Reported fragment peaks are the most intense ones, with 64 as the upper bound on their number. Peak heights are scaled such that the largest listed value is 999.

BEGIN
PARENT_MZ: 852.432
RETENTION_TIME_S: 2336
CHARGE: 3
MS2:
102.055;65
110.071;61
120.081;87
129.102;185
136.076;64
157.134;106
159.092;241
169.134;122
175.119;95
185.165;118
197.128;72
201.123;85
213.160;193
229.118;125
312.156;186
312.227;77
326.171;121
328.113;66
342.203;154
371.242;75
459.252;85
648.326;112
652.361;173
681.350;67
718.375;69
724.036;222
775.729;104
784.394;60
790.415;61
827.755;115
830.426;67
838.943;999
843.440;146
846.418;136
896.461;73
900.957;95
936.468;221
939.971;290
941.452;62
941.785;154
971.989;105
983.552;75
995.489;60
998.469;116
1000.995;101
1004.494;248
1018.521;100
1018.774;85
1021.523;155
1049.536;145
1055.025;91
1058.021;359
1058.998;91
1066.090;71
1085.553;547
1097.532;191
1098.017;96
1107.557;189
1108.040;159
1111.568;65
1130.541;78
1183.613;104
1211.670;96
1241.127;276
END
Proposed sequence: LDIVNEADSLVQKTQQQADHFR
Confidence: strong
Modified residues: none | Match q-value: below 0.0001 | Organism: Akkermansia muciniphila | Order not fixed by the main ion series: L1-D2, S9-K13, T14-D19, H20-F21
Annotation:
y1	175.12
y3	459.25
y9	1130.54
y14++	843.44
y15++	900.96
y16++	936.47
y17++	1001.00
y18++	1058.02
y19++	1107.56
b2	229.12
b3	342.20
a2	201.12
parent-H2O+++	846.42
immonium E	102.06
immonium H	110.07
immonium F	120.08

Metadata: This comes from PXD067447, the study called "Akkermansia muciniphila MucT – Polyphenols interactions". The sample material stems from Akkermansia muciniphila ATCC BAA-835. Sample details: strain: MucT (ATCC BAA-835); material: cells; medium: basal medium; treatment: vehicle control; time: 21 h. Proteolysis: trypsin. Instrument: Orbitrap Exploris 480, HCD.